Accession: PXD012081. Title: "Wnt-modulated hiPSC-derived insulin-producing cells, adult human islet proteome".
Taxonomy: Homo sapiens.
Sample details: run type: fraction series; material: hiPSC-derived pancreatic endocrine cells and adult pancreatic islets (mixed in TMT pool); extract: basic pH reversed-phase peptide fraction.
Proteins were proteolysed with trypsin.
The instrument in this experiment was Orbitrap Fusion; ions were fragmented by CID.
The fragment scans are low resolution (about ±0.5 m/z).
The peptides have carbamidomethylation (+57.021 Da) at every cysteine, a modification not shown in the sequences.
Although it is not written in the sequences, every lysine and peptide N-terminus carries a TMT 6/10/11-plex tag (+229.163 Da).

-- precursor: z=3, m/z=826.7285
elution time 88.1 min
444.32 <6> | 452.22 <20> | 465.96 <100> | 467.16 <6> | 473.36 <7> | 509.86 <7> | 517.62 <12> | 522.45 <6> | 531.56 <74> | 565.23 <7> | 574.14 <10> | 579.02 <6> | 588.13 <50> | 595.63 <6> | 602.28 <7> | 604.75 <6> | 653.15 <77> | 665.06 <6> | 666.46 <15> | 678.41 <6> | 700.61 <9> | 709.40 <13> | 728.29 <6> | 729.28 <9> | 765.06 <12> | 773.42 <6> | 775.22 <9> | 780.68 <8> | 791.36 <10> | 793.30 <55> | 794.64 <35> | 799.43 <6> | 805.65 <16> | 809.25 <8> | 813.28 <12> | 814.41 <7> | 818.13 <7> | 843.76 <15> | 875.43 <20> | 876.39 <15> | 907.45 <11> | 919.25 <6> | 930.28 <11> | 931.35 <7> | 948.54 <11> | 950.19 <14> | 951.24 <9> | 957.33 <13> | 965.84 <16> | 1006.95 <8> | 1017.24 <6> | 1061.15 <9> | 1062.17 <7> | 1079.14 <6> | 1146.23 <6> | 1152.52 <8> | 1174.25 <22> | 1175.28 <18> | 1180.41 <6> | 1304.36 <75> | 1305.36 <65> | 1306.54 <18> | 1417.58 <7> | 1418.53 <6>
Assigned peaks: 465.96 y4, 653.15 y12^2, 1304.36 y12, 531.56 b7^2, 1305.36 y12 iso1, 793.30 b5, 588.13 b8^2, 1174.25 b8, 1175.28 b8 iso1, 843.76 y15^2, 950.19 y8, 709.40 y13^2, 813.28 y7, 765.06 b12^2 or a5, 930.28 b6, 775.22 b5-H2O or y14^2, 951.24 y8 iso1, 1061.15 b7, 1006.95 b16^2, 1152.52 b19^2, 814.41 y7 iso1, 1417.58 y13, 931.35 b6 iso1, 1418.53 y13 iso1, 467.16 y4 iso1, 1079.14 y9
Match: TSPYDHMLPGAEHFAEYAGR
Match probability: 99%
Modifications: only the fixed ones
Molecular formula: C108[13C]4H161N28[15N]O33S
Precursor mass error: -0.0 ppm
Explained intensity: 65%
Bond coverage: 9 of 19
Protein match: 3-mercaptopyruvate sulfurtransferase (MPST, P25325)
Location: 69-88
Order not shown by the fragments: T1-D5, P9-A11, F14-E16, Y17-G19